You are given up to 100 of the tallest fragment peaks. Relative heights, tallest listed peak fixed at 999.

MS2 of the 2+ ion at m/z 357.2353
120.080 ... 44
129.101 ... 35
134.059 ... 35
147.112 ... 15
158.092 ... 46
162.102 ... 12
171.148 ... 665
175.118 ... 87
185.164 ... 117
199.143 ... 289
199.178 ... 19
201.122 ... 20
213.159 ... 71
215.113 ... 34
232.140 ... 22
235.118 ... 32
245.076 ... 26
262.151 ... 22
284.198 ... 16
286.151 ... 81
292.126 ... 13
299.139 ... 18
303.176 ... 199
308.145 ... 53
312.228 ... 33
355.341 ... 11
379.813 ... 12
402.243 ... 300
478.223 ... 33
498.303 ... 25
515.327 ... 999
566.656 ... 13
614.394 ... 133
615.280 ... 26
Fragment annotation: 158.092 y1-17, 171.148 a2, 175.118 y1, 185.164 internal VL-28, 199.143 b2, 213.159 internal VL, 215.113 y2-17, 232.140 y2, 286.151 y3-17, 303.176 y3, 312.228 b3, 402.243 y4, 498.303 y5-17, 515.327 y5, 614.394 y6
Proposed peptide: VVLVAGR (99%)
PTMs: none
Formula: C32H60N10O8
Calculated monoisotopic mass: 712.4596 Da
Precursor error: -4.9 ppm
Bond coverage: 6 of 6
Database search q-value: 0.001
From protein: RNA helicase (let-355, O01598)
Residues: 334-340
Measured neutral mass: 712.456 Da
Order taken from the database: none

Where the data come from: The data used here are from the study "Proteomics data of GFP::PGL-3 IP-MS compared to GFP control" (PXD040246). The sample analysed here came from Caenorhabditis elegans. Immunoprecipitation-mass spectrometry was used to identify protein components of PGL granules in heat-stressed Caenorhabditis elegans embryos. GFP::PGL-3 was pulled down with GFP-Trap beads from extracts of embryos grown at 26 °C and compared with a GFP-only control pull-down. Proteolysis was carried out with trypsin. Acquired on Orbitrap Exploris 480 with HCD.